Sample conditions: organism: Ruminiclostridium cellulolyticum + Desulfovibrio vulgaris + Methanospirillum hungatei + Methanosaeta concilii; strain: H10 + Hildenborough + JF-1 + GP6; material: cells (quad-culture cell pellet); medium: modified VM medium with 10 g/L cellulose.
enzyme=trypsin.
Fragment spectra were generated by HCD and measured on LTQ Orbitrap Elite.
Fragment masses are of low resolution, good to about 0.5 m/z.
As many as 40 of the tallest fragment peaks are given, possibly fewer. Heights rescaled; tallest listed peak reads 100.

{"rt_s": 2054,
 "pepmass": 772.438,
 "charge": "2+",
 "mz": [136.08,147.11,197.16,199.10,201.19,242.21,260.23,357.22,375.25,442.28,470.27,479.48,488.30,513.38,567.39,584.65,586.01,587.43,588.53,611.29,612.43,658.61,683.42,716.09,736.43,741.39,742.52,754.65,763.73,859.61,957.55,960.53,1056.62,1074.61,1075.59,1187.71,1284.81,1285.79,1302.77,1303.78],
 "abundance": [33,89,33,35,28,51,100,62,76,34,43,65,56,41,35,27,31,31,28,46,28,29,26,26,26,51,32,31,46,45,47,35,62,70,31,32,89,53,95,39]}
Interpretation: KIDINTSNAVIDIK
Chance of being right: 0.99
Mods: none; Theoretical neutral mass: 1542.8617 Da; Bond coverage: 11 of 13; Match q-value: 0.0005; From protein: Uncharacterized protein (Ccel_0254, B8I561); Taxon: Ruminiclostridium cellulolyticum; Specificity: one end was not made by the enzyme
Ions assigned: 147.11: y1 | 242.21: b2 | 260.23: y2 | 357.22: b3 | 375.25: y3 | 470.27: b4 | 479.48: b9^2 | 488.30: y4 | 567.39: b5-NH3 | 587.43: y5 | 658.61: y6 | 763.73: p-H2O^2 | 859.61: y8 | 957.55: b9 | 960.53: y9 | 1056.62: b10 | 1074.61: y10 | 1075.59: y10 isotope | 1187.71: y11 | 1284.81: b12 | 1285.79: b12 isotope | 1302.77: y12 | 1303.78: y12 isotope